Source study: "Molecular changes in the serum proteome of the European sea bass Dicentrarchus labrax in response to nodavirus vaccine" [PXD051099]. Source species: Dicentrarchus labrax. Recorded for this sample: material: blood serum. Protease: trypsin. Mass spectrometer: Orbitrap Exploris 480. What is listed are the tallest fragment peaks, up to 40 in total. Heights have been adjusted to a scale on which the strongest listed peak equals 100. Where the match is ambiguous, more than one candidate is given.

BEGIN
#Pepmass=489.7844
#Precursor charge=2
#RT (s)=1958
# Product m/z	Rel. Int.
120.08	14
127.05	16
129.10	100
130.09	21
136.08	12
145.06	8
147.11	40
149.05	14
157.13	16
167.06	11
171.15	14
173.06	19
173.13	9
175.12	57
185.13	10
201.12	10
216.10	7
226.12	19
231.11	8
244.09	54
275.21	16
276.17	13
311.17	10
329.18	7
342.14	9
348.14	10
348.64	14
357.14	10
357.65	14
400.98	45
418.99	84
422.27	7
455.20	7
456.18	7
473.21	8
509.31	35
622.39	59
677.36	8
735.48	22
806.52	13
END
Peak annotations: 129.10 y_1-H2O; 622.39 y_5; 244.09 b_3; 147.11 y_1; 509.31 y_4; 735.48 y_6; 130.09 y_1-NH3; 173.06 b_2; 275.21 y_2; 120.08 Imm-F; 806.52 y_7; 145.06 a_2; 422.27 y_3; 216.10 a_3
Possible identities:
1. GDALISFKK, probability 0.99
Modified residues: none; Formula: C45H75N11O13; Matched intensity: 49%; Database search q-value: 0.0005; Organism: Dicentrarchus labrax; Neutral mass: 977.554 Da; Order not shown by the fragments: G1-D2